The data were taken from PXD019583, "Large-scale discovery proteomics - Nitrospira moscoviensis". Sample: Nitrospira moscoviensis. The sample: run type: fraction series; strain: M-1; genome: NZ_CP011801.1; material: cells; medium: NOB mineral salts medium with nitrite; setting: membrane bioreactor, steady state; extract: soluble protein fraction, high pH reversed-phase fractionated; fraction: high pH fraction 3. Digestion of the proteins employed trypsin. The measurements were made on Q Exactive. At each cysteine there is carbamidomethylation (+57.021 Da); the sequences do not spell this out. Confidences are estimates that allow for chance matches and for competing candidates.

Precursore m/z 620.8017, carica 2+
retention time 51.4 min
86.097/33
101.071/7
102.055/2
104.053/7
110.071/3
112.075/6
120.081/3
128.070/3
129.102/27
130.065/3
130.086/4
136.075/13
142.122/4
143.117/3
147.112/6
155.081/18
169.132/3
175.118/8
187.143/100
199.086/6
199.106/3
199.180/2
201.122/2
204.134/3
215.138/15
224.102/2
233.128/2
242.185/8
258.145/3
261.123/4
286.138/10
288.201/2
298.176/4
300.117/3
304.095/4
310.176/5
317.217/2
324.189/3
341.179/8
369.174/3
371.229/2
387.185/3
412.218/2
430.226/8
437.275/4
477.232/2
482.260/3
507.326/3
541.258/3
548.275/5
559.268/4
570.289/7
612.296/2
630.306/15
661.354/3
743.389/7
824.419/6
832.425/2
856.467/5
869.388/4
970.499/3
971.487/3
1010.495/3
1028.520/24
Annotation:
- y(1)+, 175.12
- y(5)+, 477.23
- y(6)+, 548.28
- y(7)+, 661.35
- y(8)+, 824.42
- b(3)+, 304.10
- precursor-NH3++, 612.30
- imm L/I, 86.10
- imm M, 104.05
- imm Y, 136.08
Top hit: GDMLYLASGTGR
Assignment confidence: secure
Not ruled out: none
Mods: none
Formula: C52H85N15O18S
Calculated monoisotopic mass: 1239.5918 Da
Mass error: -2.4 ppm
Bonds covered: 6 of 11
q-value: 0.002
Source protein: DNA translocase FtsK 2 (ftsK, A0A0K2G7I9)
Protein positions: 682-693
Taxon: Nitrospira moscoviensis
Order not shown by the fragments: G1-M3, S8-G11